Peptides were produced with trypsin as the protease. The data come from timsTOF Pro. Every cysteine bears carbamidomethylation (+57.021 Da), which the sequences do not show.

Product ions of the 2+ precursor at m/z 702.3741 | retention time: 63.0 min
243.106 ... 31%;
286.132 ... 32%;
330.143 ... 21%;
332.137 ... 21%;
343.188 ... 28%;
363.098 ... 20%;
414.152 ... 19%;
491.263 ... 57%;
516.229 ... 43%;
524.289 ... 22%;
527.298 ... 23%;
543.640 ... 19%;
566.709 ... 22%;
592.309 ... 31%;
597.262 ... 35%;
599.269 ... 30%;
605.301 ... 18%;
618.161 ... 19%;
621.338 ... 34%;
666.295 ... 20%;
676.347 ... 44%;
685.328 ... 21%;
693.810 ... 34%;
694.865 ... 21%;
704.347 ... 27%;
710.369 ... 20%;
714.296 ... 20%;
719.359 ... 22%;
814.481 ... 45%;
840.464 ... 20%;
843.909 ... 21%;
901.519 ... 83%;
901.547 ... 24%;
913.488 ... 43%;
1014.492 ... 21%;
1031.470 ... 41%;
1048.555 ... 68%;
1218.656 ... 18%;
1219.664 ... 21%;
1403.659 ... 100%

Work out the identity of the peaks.
491.263 y4; 814.481 y7; 901.519 y8; 1048.555 y9; 1218.656 y11; 243.106 b3; 913.488 b9; 685.328 b7-H2O; 1219.664 y11 isotope

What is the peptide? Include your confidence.
GQGLM[Oxidation]SLPLMVNK [0.99]

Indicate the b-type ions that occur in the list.
b3 and b9.

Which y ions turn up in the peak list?
y4, y7, y8, y9 and y11.

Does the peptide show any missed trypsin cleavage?
It has none.